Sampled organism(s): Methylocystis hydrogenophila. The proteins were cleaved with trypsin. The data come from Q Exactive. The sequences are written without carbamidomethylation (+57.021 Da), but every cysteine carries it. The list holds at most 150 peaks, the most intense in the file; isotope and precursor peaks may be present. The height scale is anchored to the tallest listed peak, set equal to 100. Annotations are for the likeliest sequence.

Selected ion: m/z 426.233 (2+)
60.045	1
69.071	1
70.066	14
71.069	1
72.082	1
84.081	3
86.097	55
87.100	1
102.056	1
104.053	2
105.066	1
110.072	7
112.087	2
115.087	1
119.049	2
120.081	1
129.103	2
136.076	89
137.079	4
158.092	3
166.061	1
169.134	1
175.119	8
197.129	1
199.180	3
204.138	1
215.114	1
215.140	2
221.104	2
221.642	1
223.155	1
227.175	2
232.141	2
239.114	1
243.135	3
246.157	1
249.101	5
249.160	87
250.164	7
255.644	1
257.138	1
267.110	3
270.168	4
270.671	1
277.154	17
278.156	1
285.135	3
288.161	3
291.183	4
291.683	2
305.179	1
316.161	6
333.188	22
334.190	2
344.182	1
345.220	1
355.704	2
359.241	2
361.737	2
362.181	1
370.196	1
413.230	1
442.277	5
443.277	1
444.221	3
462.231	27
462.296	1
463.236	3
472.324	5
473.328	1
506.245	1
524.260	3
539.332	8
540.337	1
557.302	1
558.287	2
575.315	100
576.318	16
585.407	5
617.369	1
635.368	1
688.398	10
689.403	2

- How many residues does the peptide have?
  Its length is 7 residues.

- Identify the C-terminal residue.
  Arginine (R)

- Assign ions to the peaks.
  m/z 175.119: y1
m/z 232.141: y2
m/z 333.188: y3
m/z 462.231: y4
m/z 575.315: y5
m/z 288.161: y5^2+
m/z 688.398: y6
m/z 277.154: b2
m/z 158.092: y1-17
m/z 215.114: y2-17
m/z 316.161: y3-17
m/z 444.221: y4-18
m/z 557.302: y5-18
m/z 558.287: y5-17
m/z 249.160: a2
m/z 199.180: internal II-28
m/z 215.140: internal IE-28
m/z 227.175: internal II
m/z 243.135: internal IE
m/z 344.182: internal IET
m/z 86.097: imm. L/I
m/z 102.056: imm. E
m/z 112.087: imm. R-17
m/z 136.076: imm. Y
m/z 87.100: imm. L/I isotope
m/z 137.079: imm. Y isotope
m/z 250.164: a2 isotope
m/z 278.156: b2 isotope
m/z 334.190: y3 isotope
m/z 463.236: y4 isotope
m/z 576.318: y5 isotope
m/z 689.403: y6 isotope

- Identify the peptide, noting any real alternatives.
  YIIETGR
ID confidence: confident